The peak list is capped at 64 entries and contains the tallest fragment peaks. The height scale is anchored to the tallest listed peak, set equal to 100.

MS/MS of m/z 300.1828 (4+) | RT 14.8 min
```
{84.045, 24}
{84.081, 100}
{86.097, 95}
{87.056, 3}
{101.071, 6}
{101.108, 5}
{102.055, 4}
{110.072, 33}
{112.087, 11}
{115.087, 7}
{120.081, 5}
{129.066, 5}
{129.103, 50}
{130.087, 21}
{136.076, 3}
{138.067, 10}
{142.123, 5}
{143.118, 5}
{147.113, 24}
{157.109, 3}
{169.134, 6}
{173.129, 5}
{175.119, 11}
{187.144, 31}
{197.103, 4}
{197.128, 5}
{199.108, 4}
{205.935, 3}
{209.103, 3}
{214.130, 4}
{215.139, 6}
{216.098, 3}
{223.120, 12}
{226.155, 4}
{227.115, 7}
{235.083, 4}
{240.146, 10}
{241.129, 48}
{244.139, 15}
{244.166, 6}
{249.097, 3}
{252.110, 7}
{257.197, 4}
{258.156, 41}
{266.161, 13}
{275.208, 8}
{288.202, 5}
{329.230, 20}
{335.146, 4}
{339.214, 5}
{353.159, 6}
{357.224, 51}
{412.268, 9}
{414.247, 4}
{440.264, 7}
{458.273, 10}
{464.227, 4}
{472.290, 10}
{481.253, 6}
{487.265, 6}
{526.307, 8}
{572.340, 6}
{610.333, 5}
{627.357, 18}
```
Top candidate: TRVTLTNHKK, 99%
Monoisotopic mass: 1196.6990 Da | Intensity explained: 76% | Observed mass: 1196.702 Da | Residues whose order the peaks leave open: T1-R2
Explained peaks:
147.113 → y(1)+
275.208 → y(2)+
412.268 → y(3)+
526.307 → y(4)+
627.357 → y(5)+
258.156 → b(2)+
357.224 → b(3)+
458.273 → b(4)+
129.103 → y(1)-H2O+
130.087 → y(1)-NH3+
257.197 → y(2)-H2O+
610.333 → y(5)-NH3+
240.146 → b(2)-H2O+
241.129 → b(2)-NH3+
339.214 → b(3)-H2O+
440.264 → b(4)-H2O+
329.230 → a(3)+
187.144 → TL-CO internal
197.128 → TL-H2O internal
215.139 → TL internal
216.098 → TN internal
252.110 → NH internal
266.161 → HK internal
335.146 → TNH-H2O internal
353.159 → TNH internal
481.253 → TNHK internal
84.081 → immonium K-NH3
86.097 → immonium L/I
87.056 → immonium N
101.108 → immonium K
110.072 → immonium H
112.087 → immonium R-NH3

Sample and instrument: In terms of species, the sample is from Homo sapiens. Sample conditions: material: cell line; strain: OVCAR5. Protease used: trypsin. Fragmentation was done with HCD.